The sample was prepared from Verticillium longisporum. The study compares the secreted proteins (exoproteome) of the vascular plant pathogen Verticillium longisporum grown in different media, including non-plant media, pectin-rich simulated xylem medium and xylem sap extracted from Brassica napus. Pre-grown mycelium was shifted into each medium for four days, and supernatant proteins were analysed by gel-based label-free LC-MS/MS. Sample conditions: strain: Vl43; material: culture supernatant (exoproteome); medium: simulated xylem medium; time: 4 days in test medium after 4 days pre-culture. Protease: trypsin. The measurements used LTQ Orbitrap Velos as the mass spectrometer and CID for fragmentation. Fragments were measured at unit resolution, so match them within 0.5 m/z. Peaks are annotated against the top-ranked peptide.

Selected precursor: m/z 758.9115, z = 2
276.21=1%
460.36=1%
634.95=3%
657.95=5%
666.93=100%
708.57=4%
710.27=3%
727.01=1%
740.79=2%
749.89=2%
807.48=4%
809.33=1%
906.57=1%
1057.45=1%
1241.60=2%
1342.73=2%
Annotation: 276.21 -> y2, 460.36 -> y4, 708.57 -> y6, 807.48 -> y7, 666.93 -> y13++, 710.27 -> b8, 1057.45 -> b11, 1241.60 -> b13, 1342.73 -> b14, 657.95 -> y13-H2O++
Peptide candidates: {"LAPGGSQVVTM(ox)ALTR": "near certain, 99%"}
Chemical formula: C64H113N19O21S | Calculated monoisotopic mass: 1515.8079 Da | Mass error: +0.4 ppm